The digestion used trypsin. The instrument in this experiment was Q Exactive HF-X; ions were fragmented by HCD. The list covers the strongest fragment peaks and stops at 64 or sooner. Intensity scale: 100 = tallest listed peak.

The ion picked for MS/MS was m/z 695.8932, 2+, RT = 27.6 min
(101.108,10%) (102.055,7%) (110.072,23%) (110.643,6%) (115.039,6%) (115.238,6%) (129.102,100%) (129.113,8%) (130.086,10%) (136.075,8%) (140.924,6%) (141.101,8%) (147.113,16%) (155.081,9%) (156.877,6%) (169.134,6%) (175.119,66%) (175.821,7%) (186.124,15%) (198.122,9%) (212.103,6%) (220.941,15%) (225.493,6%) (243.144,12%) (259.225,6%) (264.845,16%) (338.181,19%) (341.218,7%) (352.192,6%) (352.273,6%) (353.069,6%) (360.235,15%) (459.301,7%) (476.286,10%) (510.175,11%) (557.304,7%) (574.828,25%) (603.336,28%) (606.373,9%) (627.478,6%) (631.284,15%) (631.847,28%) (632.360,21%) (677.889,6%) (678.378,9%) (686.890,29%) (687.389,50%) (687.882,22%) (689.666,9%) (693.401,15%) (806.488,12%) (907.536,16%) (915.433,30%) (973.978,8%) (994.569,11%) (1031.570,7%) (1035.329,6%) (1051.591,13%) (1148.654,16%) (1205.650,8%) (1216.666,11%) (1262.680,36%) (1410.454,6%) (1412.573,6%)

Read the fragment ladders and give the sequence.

Precursor: m/z 695.8932; charge: 2+; neutral mass: 1389.772 Da.

y ions, from the C-terminus, starting at water plus a proton (19.018):
y1 175.119: +156.101 = R
y3 360.235: +185.116 = perhaps G + K (order unknown)
y4 459.301: +99.066 = V
y5 606.373: +147.072 = F
y6 693.401: +87.028 = S
y7 806.488: +113.087 = L/I
y8 907.536: +101.048 = T
y9 994.569: +87.033 = S
y10 1051.591: +57.022 = G
y11 1148.654: +97.063 = P
y? 1262.680: +114.026 = a gap consistent with N, or G + G
Delta (MH+ - last y): 128.10 = K

b ions: N-terminus first, starting mass one proton (1.007):
b2 186.124: +185.117 = perhaps G + K (order unknown)
b3 243.144: +57.020 = G
b? 1216.666: +973.522 = an unresolved gap
Spacing between the final b ion and MH+ minus water: 156.10 = R

Between the cleavages of b 186.124 and y 1262.680, by the precursor mass: 57.02 = G

Reading, N- to C-terminus: KGGPGSTLSFV(185.116 Da)R (unresolved stretches are given as masses). Any L could be I.

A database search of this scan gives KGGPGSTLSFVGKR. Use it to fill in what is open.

The gap of 185.116 is GK, calculated 185.116.
Peptide mass: 1389.773 Da (calculated).

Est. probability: 0.99
Identified fragments: 101.108 = a1; 129.113 = immonium R; 155.081 = int(GP); 175.119 = y1; 186.124 = b2; 212.103 = int(GGP); 243.144 = b3; 360.235 = y3; 459.301 = y4; 574.828 = y11++; 603.336 = y12++; 606.373 = y5; 631.847 = y13++; 686.890 = precursor-H2O++; 687.389 = precursor-NH3++; 693.401 = y6; 806.488 = y7; 907.536 = y8; 994.569 = y9; 1051.591 = y10; 1148.654 = y11; 1205.650 = y12; 1216.666 = b13; 1262.680 = y13